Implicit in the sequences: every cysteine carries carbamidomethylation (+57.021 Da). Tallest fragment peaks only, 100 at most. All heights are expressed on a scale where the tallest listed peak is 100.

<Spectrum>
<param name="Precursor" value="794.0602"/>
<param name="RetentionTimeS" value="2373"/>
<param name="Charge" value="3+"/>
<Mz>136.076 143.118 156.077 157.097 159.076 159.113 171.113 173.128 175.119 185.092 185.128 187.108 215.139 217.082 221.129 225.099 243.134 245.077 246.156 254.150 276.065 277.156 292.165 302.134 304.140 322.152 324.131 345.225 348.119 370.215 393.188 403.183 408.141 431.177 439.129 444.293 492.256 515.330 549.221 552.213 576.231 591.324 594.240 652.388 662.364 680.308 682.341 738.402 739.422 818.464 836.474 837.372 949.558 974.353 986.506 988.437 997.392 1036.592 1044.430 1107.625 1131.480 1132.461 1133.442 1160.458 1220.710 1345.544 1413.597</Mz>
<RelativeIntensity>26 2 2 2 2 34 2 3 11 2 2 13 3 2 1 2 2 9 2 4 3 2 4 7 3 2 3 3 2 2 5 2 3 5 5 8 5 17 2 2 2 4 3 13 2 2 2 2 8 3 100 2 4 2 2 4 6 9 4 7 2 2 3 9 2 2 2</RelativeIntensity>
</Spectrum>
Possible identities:
1. SVDEYKDCYLASIPSHAVVAR: 99%
Molecular formula: C104H162N28O34S; Calculated mass: 2379.1529 Da; Matched intensity: 88%; Bonds covered: 17 of 20; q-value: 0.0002; Measured neutral mass: 2379.159 Da; Residues whose order the peaks leave open: S1-V2, K6-C8
Labelled peaks: {"836.474": "y8", "159.113": "a2", "136.076": "Y immonium", "515.330": "y5", "187.108": "b2", "652.388": "y6", "175.119": "y1", "1160.458": "b9", "1036.592": "y10", "245.077": "DE internal", "739.422": "y7", "444.293": "y4", "302.134": "b3", "1107.625": "y11", "997.392": "b8", "492.256": "PSHAV internal", "393.188": "PSHA internal", "431.177": "b4", "439.129": "DCY internal", "949.558": "y9", "591.324": "PSHAVV internal", "292.165": "YK internal", "818.464": "y8-18", "408.141": "DEY internal", "345.225": "y3", "276.065": "DC internal", "304.140": "PSH-18 internal", "594.240": "b5", "157.097": "PS-28 internal", "277.156": "YL internal", "322.152": "PSH internal", "246.156": "y2", "370.215": "y7(2+)", "225.099": "SH internal", "1220.710": "y12", "185.092": "PS internal", "576.231": "b5-18", "217.082": "DE-28 internal", "403.183": "a4", "1413.597": "b12-18", "143.118": "AV-28 internal", "1132.461": "a9", "552.213": "DCYL internal", "171.113": "AV internal", "159.076": "AS internal", "185.128": "LA internal"}

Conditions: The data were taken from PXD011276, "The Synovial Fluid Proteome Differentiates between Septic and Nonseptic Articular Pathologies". Sampled organism(s): Equus caballus. Recorded for this sample: material: synovial fluid; health: osteoarthritis; extract: ProteoMiner low-abundance protein enrichment, on-bead tryptic digest. Protein digestion was performed with trypsin. Instrument = Q Exactive.